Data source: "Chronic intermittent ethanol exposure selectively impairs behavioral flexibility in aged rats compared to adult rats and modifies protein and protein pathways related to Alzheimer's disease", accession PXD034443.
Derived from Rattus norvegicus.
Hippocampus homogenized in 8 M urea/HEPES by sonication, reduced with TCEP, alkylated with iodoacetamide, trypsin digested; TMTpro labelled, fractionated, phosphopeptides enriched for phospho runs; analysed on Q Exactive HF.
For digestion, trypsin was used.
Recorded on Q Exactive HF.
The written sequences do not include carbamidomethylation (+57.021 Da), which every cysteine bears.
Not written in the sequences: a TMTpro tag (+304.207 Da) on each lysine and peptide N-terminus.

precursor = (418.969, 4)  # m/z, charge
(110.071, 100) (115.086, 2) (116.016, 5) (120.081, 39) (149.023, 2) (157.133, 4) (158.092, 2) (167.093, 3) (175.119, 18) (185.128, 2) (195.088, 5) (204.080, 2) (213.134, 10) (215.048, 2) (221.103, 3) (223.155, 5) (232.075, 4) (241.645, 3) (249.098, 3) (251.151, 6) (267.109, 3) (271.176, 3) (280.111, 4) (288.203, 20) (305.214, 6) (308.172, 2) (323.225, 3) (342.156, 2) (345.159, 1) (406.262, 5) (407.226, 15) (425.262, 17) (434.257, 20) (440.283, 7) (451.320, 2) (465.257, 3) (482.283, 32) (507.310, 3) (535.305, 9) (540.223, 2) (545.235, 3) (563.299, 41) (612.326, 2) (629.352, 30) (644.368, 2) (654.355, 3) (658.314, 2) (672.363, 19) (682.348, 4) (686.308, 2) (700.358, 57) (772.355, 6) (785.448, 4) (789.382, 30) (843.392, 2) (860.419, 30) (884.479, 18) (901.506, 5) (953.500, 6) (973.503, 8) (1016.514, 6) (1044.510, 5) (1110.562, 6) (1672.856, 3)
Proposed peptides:
  EEHLACFGHLR: firm
Chemical formula: C67[13C]7H114N20[15N]2O20S | Matched intensity: 91% | Cleavages seen: 10 of 10 | Source protein: Coiled-coil domain containing 97 (Ccdc97, D4A4L2) | Organism: Rattus norvegicus | Neutral mass: 1671.847 Da | Residues the ladder does not order: none
Annotated peaks:
  175.119 y1
  288.203 y2
  425.262 y3
  213.134 y3 2+
  482.283 y4
  241.645 y4 2+
  629.352 y5
  789.382 y6
  860.419 y7
  973.503 y8
  1110.562 y9
  434.257 b1
  563.299 b2
  700.358 b3
  407.226 b4 2+
  884.479 b5
  1044.510 b6
  158.092 y1-NH3
  271.176 y2-NH3
  465.257 y4-NH3
  612.326 y5-NH3
  772.355 y6-NH3
  843.392 y7-NH3
  682.348 b3-H2O
  406.262 a1
  535.305 a2
  672.363 a3
  1016.514 a6
  1672.856 p
  157.133 LA-CO internal
  167.093 GH-CO internal
  185.128 LA internal
  195.088 GH internal
  204.080 AC-CO internal
  223.155 HL-CO internal
  232.075 AC internal
  249.098 EH-H2O internal
  251.151 HL internal
  267.109 EH internal
  308.172 GHL internal
  342.156 FGH internal
  345.159 LAC internal
  110.071 immonium H
  120.081 immonium F
  305.214 cleaved tag